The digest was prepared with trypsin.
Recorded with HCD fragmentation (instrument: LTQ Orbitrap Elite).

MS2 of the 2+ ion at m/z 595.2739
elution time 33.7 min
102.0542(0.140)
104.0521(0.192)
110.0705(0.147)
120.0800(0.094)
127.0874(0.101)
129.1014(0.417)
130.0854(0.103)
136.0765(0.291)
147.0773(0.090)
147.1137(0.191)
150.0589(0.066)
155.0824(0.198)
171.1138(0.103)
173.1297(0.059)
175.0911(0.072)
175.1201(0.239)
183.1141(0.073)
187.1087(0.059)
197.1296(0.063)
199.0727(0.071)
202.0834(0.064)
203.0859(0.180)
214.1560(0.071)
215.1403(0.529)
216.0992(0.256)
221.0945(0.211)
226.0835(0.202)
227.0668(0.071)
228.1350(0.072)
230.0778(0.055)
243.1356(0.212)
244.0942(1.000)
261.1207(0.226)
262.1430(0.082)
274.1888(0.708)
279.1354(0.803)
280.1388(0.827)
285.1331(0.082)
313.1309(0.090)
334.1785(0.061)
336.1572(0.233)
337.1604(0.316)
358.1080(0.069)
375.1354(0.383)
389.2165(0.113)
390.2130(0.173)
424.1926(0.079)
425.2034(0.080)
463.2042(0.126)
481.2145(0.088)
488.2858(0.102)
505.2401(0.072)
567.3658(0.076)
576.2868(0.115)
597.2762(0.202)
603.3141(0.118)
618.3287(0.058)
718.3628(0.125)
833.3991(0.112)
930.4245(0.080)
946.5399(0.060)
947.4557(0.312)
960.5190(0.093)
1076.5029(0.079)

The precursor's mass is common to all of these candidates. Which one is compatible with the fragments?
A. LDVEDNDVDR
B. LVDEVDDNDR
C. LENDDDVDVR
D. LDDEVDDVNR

Candidate C, LENDDDVDVR. Match counts for b and y ions: 3 for A, 1 for B, 6 for C and 2 for D.

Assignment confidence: very strong
Peak identities:
102.0542 → E immonium
175.1201 → y1
215.1403 → a2
243.1356 → b2
274.1888 → y2
389.2165 → y3
488.2858 → y4
603.3141 → y5